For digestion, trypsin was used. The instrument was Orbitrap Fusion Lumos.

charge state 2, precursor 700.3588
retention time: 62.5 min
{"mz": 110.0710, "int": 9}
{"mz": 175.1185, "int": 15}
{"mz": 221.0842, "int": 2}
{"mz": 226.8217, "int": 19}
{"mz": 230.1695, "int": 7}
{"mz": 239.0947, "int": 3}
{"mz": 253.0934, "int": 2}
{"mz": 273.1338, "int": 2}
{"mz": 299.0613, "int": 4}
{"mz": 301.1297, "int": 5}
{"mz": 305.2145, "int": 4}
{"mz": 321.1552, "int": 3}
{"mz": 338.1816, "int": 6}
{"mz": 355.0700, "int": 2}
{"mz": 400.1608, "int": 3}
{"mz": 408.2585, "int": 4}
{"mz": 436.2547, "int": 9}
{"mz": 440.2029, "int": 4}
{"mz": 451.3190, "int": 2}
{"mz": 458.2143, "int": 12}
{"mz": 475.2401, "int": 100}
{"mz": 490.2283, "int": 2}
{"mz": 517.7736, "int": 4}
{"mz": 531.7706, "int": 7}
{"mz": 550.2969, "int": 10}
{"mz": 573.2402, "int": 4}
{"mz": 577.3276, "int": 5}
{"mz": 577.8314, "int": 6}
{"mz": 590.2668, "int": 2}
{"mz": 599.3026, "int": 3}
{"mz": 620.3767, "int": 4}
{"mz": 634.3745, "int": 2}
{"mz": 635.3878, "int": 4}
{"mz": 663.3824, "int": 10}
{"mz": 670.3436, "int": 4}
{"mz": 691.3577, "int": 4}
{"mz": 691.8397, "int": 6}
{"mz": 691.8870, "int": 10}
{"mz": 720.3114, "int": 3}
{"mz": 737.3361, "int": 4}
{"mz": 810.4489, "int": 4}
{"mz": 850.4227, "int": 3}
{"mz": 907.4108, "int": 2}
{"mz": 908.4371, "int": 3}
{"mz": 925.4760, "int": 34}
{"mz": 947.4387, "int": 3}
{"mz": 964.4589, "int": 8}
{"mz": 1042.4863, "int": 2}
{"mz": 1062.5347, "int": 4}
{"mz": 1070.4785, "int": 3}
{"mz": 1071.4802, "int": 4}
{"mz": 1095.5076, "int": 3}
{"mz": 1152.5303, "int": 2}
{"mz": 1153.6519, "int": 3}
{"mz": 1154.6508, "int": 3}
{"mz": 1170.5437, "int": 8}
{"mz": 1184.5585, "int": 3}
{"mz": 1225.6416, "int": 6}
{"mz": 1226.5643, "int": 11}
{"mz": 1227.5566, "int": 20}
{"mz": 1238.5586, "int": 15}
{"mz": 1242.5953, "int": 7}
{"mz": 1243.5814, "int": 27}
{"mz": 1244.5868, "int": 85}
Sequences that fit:
1. (tmtpro)-MNIFDHYR, high, 99%
PTMs: a TMTpro tag on the N-terminus
Molecular formula: C57[13C]7H95N15[15N]2O16S
Theoretical neutral mass: 1398.7039 Da
Matched intensity: 50%
Observed mass: 1398.703 Da
Order not fixed by the main ion series: none
Ion assignments: 110.07 -> imm H, 175.12 -> y1, 253.09 -> int DH, 273.13 -> int HY-CO, 301.13 -> int HY, 305.21 -> tag ion, 321.16 -> y2-NH3, 338.18 -> y2, 400.16 -> int FDH, 408.26 -> a1, 436.25 -> b1, 458.21 -> y3-NH3, 475.24 -> y3, 490.23 -> int NIFD, 531.77 -> b6^2, 550.30 -> b2, 573.24 -> y4-NH3, 590.27 -> y4, 635.39 -> a3, 663.38 -> b3, 691.36 -> parent-H2O^2, 691.84 -> parent-NH3^2, 720.31 -> y5-NH3, 737.34 -> y5, 810.45 -> b4, 850.42 -> y6, 925.48 -> b5, 947.44 -> y7-NH3, 964.46 -> y7, 1062.53 -> b6